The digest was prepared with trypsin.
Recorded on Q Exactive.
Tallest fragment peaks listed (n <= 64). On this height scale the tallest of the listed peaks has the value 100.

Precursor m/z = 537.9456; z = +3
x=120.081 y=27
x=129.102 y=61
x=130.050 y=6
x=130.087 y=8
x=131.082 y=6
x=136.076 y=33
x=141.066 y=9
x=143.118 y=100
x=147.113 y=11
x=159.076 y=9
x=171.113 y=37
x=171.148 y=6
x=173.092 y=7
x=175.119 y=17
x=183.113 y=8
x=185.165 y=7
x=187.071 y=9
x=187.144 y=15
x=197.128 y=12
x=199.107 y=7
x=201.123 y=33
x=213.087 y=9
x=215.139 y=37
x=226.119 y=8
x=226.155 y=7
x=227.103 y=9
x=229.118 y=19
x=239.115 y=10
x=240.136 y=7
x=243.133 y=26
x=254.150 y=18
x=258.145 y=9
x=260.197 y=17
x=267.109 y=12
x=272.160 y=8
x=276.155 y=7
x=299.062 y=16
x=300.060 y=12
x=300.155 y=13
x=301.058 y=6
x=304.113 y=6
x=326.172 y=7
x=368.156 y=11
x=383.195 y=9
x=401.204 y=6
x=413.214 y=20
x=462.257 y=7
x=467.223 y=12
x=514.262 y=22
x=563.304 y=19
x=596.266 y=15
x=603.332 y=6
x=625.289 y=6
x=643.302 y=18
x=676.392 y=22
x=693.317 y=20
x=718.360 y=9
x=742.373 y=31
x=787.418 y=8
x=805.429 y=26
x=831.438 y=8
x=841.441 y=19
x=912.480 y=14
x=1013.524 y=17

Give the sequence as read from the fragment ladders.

A neutral mass of 1610.815 Da follows from the precursor at m/z 537.9456 with charge 3+.

y series, read from the C-terminus, starting from water plus a proton (19.018):
y1 147.113: +128.095 = K
y2 276.155: +129.042 = E
y3 413.214: +137.059 = H
y4 514.262: +101.048 = T
y5 643.302: +129.040 = E
y6 742.373: +99.071 = V
y7 841.441: +99.068 = V
y8 912.480: +71.039 = A
y9 1013.524: +101.044 = T
Taking the last y ion from MH+ leaves 598.30 = residues left unassigned

The steps fix (598.30 Da)TAVVETHEK, where a mass stands for residues that they leave open.

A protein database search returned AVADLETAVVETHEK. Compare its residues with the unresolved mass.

AVADLE weighs 598.296, for the gap of 598.30.
Total: 1610.815 Da calculated, 1610.815 Da from the precursor.

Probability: 99%
Marked peaks:
* 129.102 = y1-H2O
* 130.087 = y1-NH3
* 143.118 = a2
* 147.113 = y1
* 171.113 = b2
* 254.150 = int(TAV-H2O)
* 258.145 = y2-H2O
* 272.160 = int(TAV)
* 276.155 = y2
* 300.155 = int(ADL)
* 368.156 = int(ETH)
* 401.204 = int(ETAV)
* 413.214 = y3
* 467.223 = int(VETH)
* 514.262 = y4
* 625.289 = y5-H2O
* 643.302 = y5
* 742.373 = y6
* 841.441 = y7
* 912.480 = y8
* 1013.524 = y9